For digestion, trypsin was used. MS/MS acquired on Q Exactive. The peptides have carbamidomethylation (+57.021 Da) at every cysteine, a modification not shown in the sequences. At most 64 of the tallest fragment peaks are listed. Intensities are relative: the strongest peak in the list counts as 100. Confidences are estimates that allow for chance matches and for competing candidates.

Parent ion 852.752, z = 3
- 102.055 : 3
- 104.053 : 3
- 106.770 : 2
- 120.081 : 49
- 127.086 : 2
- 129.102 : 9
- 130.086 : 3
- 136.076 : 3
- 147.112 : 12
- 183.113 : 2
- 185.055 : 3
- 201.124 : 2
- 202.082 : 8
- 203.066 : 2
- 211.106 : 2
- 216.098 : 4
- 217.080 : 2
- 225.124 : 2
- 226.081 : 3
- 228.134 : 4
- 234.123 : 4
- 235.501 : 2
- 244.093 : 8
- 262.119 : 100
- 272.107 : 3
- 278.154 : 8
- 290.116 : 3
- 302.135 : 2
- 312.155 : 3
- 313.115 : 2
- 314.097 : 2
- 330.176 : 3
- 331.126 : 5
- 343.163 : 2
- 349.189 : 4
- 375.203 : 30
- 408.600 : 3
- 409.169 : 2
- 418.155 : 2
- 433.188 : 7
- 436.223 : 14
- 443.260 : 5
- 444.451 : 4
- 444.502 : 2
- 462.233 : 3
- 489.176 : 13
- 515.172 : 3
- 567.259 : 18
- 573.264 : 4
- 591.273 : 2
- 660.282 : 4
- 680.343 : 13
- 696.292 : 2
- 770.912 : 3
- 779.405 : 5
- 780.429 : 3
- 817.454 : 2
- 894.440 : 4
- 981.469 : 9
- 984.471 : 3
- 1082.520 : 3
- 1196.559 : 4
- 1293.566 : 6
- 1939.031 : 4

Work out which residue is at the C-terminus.
K = lysine.

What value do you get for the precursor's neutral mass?
The value is 2555.234 Da, the product of (m/z − 1.00728) and 3.

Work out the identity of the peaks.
{"y1+": 147.11, "y2+": 278.15, "y3+": 349.19, "y4+": 436.22, "y5+": 567.26, "y6+": 680.34, "y7+": 779.41, "y8+": 894.44, "y9+": 981.47, "y10+": 1082.52, "y11+": 1196.56, "b2+": 262.12, "b3+": 375.20, "b7+": 817.45, "y1-H2O+": 129.10, "y1-NH3+": 130.09, "y12-NH3+": 1293.57, "a2+": 234.12, "int. IS-H2O": 183.11, "int. SD-H2O": 185.06, "int. IS": 201.12, "int. SN": 202.08, "int. SD": 203.07, "int. NT": 216.10, "int. SE": 217.08, "int. NE-H2O": 226.08, "int. NI": 228.13, "int. NE": 244.09, "int. MSA-H2O": 272.11, "int. MSA": 290.12, "int. SDV": 302.14, "int. SNE-H2O": 313.12, "int. SNE": 331.13, "int. NEV": 343.16, "int. NTSD": 418.16, "E immonium": 102.06, "M immonium": 104.05, "F immonium": 120.08}

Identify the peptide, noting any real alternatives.
FNIISELSNEVNNTSDVLMSAMK
Probability correct: 0.99

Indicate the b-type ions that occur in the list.
b2, b3 and b7.

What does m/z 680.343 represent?
The peak at m/z 680.343 is assigned to y6+, which represents the last 6 residues (LMSAMK), charge 1+.

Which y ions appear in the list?
y1, y2, y3, y4, y5, y6, y7, y8, y9, y10 and y11.

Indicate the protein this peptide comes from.
Methyl-accepting chemotaxis protein signaling domain protein (TPHV1_310010, A0A0B7H0D0, Treponema phagedenis), residues 584 to 606.